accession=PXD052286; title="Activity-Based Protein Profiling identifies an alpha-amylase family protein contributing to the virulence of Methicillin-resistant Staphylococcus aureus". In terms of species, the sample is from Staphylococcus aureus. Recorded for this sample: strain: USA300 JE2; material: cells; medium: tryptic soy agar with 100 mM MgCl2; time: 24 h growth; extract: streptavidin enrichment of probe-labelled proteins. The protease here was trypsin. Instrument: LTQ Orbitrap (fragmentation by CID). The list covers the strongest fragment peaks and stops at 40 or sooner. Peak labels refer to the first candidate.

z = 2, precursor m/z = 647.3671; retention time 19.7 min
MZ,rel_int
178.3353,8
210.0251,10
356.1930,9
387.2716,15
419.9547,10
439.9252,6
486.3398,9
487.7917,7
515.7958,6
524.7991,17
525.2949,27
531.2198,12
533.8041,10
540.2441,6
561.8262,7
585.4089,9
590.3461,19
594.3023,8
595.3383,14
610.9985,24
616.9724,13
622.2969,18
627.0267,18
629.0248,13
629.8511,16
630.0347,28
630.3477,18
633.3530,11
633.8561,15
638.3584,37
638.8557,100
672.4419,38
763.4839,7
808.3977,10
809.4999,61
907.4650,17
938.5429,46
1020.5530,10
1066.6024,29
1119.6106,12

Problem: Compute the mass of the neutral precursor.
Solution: Applying (m/z − 1.00728) × 2 yields 1292.720 Da.

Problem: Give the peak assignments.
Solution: 638.86 = p-NH3^2 | 809.50 = y7 | 938.54 = y8 | 672.44 = y6 | 638.36 = p-H2O^2 | 1066.60 = y9 | 525.29 = y9-NH3^2 | 590.35 = y10^2 | 622.30 = b5 | 907.47 = b8 | 524.80 = y9-H2O^2 | 387.27 = y3 | 1119.61 = b10 | 533.80 = y9^2 | 1020.55 = b9 | 808.40 = b7 | 585.41 = y5 | 486.34 = y4 | 356.19 = b3 | 594.30 = a5

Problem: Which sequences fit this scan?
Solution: NLQEHSVVLVR (confidence 99%)

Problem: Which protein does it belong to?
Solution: Small ribosomal subunit protein uS12 (rpsL, P0A0G7), residues 86 to 96.

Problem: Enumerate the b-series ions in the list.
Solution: b3, b5, b7, b8, b9 and b10.

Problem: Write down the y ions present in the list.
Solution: y3, y4, y5, y6, y7, y8, y9 and y10.